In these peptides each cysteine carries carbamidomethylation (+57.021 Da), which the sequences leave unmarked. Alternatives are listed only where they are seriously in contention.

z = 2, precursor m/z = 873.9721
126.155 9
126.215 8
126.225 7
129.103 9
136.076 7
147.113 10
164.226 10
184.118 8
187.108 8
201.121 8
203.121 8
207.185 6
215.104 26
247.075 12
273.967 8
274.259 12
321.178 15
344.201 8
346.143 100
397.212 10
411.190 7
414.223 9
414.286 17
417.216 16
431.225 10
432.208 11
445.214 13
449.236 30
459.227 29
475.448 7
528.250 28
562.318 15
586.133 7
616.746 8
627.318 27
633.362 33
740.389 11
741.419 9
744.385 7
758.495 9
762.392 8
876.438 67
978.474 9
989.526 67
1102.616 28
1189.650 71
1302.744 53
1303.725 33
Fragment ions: 147.11 [y1], 321.18 [y3], 449.24 [y4], 562.32 [y5], 633.36 [y6], 762.39 [y7], 876.44 [y8], 989.53 [y9], 1102.62 [y10], 1189.65 [y11], 1302.74 [y12], 215.10 [b2], 346.14 [b3], 445.21 [b4], 129.10 [y1-H2O], 431.23 [y4-H2O], 432.21 [y4-NH3], 744.39 [y7-H2O], 627.32 [b6-H2O], 740.39 [b7-H2O], 187.11 [a2], 417.22 [a4], 247.08 [int. DM], 344.20 [int. MVL], 459.23 [int. DMVL]
Ranked matches: {"VDMVLSILNEAIQSSK": "firm, 99%"}
Modified residues: none; Elemental formula: C75H131N19O26S; Theoretical neutral mass: 1745.9233 Da; Error: +3.6 ppm; Matched intensity: 74%; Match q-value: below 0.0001; Source protein: Alanine--glyoxylate aminotransferase (Agxt, Q9W3Z3); Location: 369-384

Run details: In terms of species, the sample is from Drosophila melanogaster. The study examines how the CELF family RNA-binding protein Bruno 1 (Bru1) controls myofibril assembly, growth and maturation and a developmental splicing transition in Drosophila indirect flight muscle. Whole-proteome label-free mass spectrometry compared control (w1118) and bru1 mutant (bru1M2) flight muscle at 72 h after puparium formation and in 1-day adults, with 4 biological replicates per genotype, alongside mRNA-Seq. Recorded for this sample: material: flight muscle. The digesting enzyme was trypsin. Tandem mass spectra were obtained on Q Exactive HF by means of HCD fragmentation.